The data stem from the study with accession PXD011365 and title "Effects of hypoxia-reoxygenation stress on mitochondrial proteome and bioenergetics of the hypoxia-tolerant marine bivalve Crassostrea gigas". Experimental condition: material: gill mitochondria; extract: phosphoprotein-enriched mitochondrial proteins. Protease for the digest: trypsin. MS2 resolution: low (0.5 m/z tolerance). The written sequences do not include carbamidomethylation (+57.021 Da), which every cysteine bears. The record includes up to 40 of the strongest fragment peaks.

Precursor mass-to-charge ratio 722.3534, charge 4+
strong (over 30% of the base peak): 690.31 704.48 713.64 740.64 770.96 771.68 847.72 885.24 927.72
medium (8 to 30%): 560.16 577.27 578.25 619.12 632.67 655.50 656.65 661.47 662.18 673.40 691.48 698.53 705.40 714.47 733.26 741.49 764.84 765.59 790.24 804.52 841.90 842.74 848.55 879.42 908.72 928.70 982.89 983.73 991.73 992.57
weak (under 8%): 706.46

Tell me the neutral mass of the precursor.
From (m/z − 1.00728) × 4 we get 2885.384 Da.

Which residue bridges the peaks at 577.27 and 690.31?
It works out to 113.04, which fits leucine or isoleucine (L/I) (residue mass 113.08).

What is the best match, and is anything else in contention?
YAENVISQQCDVTDTEQLKDVFRK [confident, 99%]

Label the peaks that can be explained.
577.27: b5; 578.25: b5+i; 690.31: b6; 691.48: b6+i; 704.48: b12^2; 740.64: y12^2; 770.96: y19^3; 790.24: y13^2; 847.72: y14^2; 927.72: y15^2 or b16^2; 991.73: y16^2 or b17^2

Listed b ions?
b5, b6 and b12.

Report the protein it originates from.
15-hydroxyprostaglandin dehydrogenase [NAD(+)] (CGI_10022793, K1R7P1), residues 52 to 75.